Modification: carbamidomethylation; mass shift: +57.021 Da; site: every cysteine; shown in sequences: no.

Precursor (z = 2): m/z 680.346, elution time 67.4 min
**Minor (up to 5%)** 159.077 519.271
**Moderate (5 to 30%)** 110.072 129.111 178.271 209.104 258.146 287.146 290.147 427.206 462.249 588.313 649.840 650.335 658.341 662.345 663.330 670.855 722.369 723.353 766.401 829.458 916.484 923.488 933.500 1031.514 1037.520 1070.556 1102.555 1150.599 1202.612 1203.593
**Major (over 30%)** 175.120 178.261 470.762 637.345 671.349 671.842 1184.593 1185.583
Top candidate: SAVADSAAVADQVR (prob. 90%)
Share of listed intensity explained: 50%
Backbone bonds with an ion: 7 of 13
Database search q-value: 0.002
Protein's organism: Rhizobium etli
Marked peaks: 175.120 [y1], 588.313 [y5], 829.458 [y8], 916.484 [y9], 1031.514 [y10], 1102.555 [y11], 159.077 [b2], 258.146 [b3], 1185.583 [b13], 1184.593 [y12-NH3], 671.349 [prec-H2O^2+], 671.842 [prec-NH3^2+]

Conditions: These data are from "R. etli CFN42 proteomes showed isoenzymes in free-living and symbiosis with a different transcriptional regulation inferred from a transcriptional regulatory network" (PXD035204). The biological material was derived from Rhizobium etli CFN 42. The peptides result from digestion with trypsin. Instrument used: LTQ. Fragmentation used: HCD.